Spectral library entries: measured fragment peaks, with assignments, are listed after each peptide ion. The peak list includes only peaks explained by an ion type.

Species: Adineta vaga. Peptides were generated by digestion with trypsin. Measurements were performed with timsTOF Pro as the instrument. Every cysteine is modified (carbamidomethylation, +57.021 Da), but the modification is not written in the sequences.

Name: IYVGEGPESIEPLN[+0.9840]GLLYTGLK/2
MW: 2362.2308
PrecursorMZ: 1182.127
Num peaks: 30
277.155 15 b2
317.219 21 y3
544.279 12 b5-H2O
562.287 24 b5
581.323 17 y5
619.312 27 b6
694.409 23 y6
807.490 24 y7
845.400 46 b8
864.514 30 y8
872.968 24 y16++
901.490 15 y17++
901.983 26 y17++ isotope
932.431 34 b9
979.552 45 y9
986.005 17 y19-NH3++
994.513 39 y19++
995.017 87 y19++ isotope
1027.506 26 b10-H2O
1028.517 28 b10-H2O isotope
1044.050 77 y20++
1045.517 20 b10
1173.107 17 parent-H2O++
1173.611 41 parent-NH3++
1174.567 65 b11
1189.679 70 y11
1190.686 100 y11 isotope
1318.727 44 y12
1384.704 17 b13
1518.851 12 y14
Probability: 99%